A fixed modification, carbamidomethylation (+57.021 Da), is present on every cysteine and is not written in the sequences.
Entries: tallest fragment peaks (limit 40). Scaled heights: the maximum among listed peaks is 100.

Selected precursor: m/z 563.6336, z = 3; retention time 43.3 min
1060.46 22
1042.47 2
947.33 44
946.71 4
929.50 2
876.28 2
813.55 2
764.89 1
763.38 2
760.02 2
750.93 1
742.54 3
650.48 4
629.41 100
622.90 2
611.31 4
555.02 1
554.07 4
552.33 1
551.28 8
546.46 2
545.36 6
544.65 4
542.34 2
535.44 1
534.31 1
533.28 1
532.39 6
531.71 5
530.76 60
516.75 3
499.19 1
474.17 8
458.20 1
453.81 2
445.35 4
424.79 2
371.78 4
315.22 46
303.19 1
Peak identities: [(445.35, "y4"), (532.39, "y5"), (629.41, "y6"), (315.22, "y6 2+"), (742.54, "y7"), (371.78, "y7 2+"), (813.55, "y8"), (760.02, "y14 2+"), (876.28, "b8"), (947.33, "b9"), (474.17, "b9 2+"), (1060.46, "b10"), (530.76, "b10 2+"), (611.31, "y6-H2O"), (533.28, "y5 M+1")]
Candidates, best first:
  GLGEQYDIAIPSGQLK (probable)
Monoisotopic mass: 1687.8781 Da
Precursor error: +0.5 ppm
Bonds covered: 6 of 15
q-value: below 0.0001
Residues the ladder does not order: G1-L2, G3-I8, G13-K16

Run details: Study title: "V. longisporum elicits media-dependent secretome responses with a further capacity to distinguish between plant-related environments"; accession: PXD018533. The origin of the sample is Verticillium longisporum. The study compares the secreted proteins (exoproteome) of the vascular plant pathogen Verticillium longisporum grown in different media, including non-plant media, pectin-rich simulated xylem medium and xylem sap extracted from Brassica napus. Pre-grown mycelium was shifted into each medium for four days, and supernatant proteins were analysed by gel-based label-free LC-MS/MS. Supernatant proteins precipitated with TCA/acetone, separated by 12% SDS-PAGE, lanes cut into ten slices, in-gel trypsin digestion; C18 PepMap nano-LC with LTQ Velos Pro MS/MS; Proteome Discoverer Sequest/Mascot search, spectral counting. Conditions of this sample: strain: Vl43; material: culture supernatant (exoproteome); medium: simulated xylem medium; time: 4 days in test medium after 4 days pre-culture. Digested with trypsin. The spectra come from LTQ Orbitrap Velos, and fragmentation was by CID. MS2 resolution: low (0.5 m/z tolerance).